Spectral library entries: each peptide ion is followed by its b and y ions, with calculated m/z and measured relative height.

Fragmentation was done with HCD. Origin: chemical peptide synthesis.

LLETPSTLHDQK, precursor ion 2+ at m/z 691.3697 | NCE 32
147.113 (2) "y1"
227.175 (57) "b2"
275.171 (11) "y2"
356.218 (17) "b3"
390.198 (8) "y3"
457.266 (7) "b4"
463.241 (26) "y8^2+"
513.764 (13) "y9^2+"
527.257 (21) "y4"
578.286 (2) "y10^2+"
634.828 (3) "y11^2+"
640.341 (8) "y5"
741.389 (5) "y6"
828.421 (14) "y7"
925.474 (100) "y8"
1026.521 (30) "y9"
1107.568 (4) "b10"
1155.564 (38) "y10"
1268.648 (3) "y11"

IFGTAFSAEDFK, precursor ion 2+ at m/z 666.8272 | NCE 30
147.113 (4) "y1"
261.160 (41) "b2"
294.181 (21) "y2"
318.181 (12) "b3"
409.208 (11) "y3"
538.251 (11) "y4"
609.288 (11) "y5"
610.285 (7) "y11^2+"
696.320 (36) "y6"
843.388 (49) "y7"
914.425 (33) "y8"
1015.473 (14) "y9"
1072.495 (100) "y10"
1219.563 (25) "y11"

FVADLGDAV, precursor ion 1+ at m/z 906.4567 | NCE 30
189.123 (8) "y2"
247.144 (87) "b2"
318.181 (29) "b3"
361.172 (4) "y4"
433.208 (100) "b4"
474.256 (14) "y5"
546.292 (17) "b5"
589.283 (3) "y6"
603.314 (9) "b6"
660.320 (5) "y7"
718.341 (17) "b7"
789.378 (8) "b8"

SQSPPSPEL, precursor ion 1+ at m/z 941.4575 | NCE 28
303.130 (1) "b3"
358.197 (9) "y3"
400.183 (2) "b4"
497.235 (1) "b5"
542.282 (6) "y5"
584.267 (9) "b6"
639.335 (100) "y6"
726.367 (20) "y7"
810.363 (3) "b8"

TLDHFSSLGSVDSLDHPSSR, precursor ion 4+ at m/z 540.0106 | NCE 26
175.119 (5) "y1"
215.139 (12) "b2"
349.664 (4) "y6^2+"
371.516 (4) "y10^3+"
406.206 (4) "y7^2+"
446.236 (18) "y4"
449.723 (18) "y8^2+"
451.224 (7) "b8^2+"
457.228 (3) "y13^3+"
479.735 (4) "b9^2+"
507.236 (71) "y9^2+"
523.251 (4) "b10^2+"
556.770 (27) "y10^2+"
583.295 (9) "y5"
600.286 (30) "y11^2+"
609.959 (3) "y17^3+"
614.293 (5) "b5"
628.797 (100) "y12^2+"
648.301 (11) "y18^3+"
685.339 (9) "y13^2+"
698.322 (8) "y6"
701.325 (6) "b6"
728.855 (4) "y14^2+"
772.371 (7) "y15^2+"
788.357 (28) "b7"
898.438 (4) "y8"
901.441 (6) "b8"
958.463 (4) "b9"
1013.465 (5) "y9"
1028.490 (4) "y19^2+"
1045.495 (3) "b10"

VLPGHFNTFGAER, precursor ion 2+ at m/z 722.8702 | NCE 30
175.119 (10) "y1"
213.160 (3) "b2"
432.220 (2) "y4"
539.757 (19) "y9^2+"
568.268 (6) "y10^2+"
579.289 (2) "y5"
616.794 (100) "y11^2+"
673.336 (7) "y12^2+"
680.336 (4) "y6"
794.379 (9) "y7"
941.448 (13) "y8"
1078.506 (2) "y9"
1135.528 (4) "y10"
1232.581 (13) "y11"

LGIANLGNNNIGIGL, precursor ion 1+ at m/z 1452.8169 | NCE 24
469.277 (2) "b5"
472.313 (2) "y5"
582.361 (5) "b6"
586.356 (2) "y6"
639.382 (2) "b7"
700.399 (3) "y7"
753.425 (9) "b8"
814.442 (6) "y8"
867.468 (13) "b9"
871.463 (27) "y9"
981.511 (25) "b10"
984.547 (18) "y10"
1094.595 (97) "b11"
1098.590 (15) "y11"
1151.617 (21) "b12"
1169.627 (11) "y12"
1264.701 (100) "b13"
1282.711 (2) "y13"
1321.722 (16) "b14"
1339.733 (2) "y14"

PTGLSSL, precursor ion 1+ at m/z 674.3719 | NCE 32
132.102 (10) "y1"
199.108 (29) "b2"
219.134 (13) "y2"
256.129 (100) "b3"
306.166 (15) "y3"
369.213 (66) "b4"
456.245 (43) "b5"
476.271 (12) "y5"
543.277 (36) "b6"
577.319 (14) "y6"